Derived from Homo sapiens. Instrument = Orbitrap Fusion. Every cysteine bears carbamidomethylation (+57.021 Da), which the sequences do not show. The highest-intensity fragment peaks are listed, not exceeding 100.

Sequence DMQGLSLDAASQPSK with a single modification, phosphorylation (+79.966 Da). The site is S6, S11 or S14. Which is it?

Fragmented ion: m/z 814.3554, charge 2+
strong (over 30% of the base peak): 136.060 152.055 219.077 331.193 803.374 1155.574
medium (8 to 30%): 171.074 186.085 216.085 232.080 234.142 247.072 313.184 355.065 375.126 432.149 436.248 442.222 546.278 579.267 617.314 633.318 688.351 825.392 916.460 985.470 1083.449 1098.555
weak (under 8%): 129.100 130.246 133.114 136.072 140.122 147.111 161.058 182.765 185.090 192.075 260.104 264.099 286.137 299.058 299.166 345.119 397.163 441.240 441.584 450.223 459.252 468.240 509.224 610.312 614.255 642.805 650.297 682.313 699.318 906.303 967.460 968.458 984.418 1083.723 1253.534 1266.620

Assigned site S6: DMQGLS(ph)LDAASQPSK. S6 fits y5 at 546.278, y7 at 688.351 and y8 at 803.374; the alternative, S11, fails to. Agreement with y3 at 331.193, y7 at 688.351 and y8 at 803.374 is found for S6 but not for S14.

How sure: confident, 99%
Assigned peaks: [(129.100, "y1-H2O"), (147.111, "y1"), (185.090, "int(PS)"), (186.085, "int(QG)"), (219.077, "a2"), (234.142, "y2"), (247.072, "b2"), (260.104, "int(MQ)"), (299.166, "int(QGL)"), (313.184, "y3-H2O"), (331.193, "y3"), (375.126, "b3"), (432.149, "b4"), (441.240, "y4-H2O"), (442.222, "y4-NH3"), (450.223, "y9-NH3++"), (459.252, "y4"), (546.278, "y5"), (614.255, "b6-H3PO4"), (617.314, "y6"), (682.313, "y13-H2O++"), (688.351, "y7"), (803.374, "y8"), (916.460, "y9"), (984.418, "b10-H3PO4"), (985.470, "y10-H3PO4"), (1083.449, "y10"), (1098.555, "y11-H3PO4"), (1155.574, "y12-H3PO4")]